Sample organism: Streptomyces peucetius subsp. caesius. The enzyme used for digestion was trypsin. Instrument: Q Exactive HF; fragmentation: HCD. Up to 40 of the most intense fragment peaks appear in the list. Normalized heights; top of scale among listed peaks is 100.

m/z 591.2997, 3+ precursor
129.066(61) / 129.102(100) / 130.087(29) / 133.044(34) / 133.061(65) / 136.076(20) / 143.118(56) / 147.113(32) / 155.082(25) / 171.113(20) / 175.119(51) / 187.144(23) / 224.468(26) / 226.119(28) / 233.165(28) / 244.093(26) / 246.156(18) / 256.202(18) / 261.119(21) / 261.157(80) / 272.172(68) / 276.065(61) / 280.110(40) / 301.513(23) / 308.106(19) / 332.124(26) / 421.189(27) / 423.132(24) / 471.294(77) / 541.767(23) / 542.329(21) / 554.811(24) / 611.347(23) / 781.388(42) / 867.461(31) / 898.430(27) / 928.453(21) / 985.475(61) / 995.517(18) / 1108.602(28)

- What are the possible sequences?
  #1 GADC(cam)FLIQSHTAPINK 99%

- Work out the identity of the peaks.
  129.066	b2
129.102	y1-H2O
130.087	y1-NH3
133.044	immonium C(cam)
147.113	y1
244.093	b3
261.157	y2
421.189	C(cam)FL internal
423.132	DC(cam)F internal
471.294	y4
542.329	y5
554.811	y10++
611.347	y11++
867.461	y8
995.517	y9
1108.602	y10

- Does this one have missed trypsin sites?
  Zero.

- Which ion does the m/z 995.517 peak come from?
  m/z: 995.517 | Ion: y9 | Description: the last 9 residues (QSHTAPINK), charge 1+

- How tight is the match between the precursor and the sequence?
  Computed m/z 591.2980, giving +2.8 ppm error.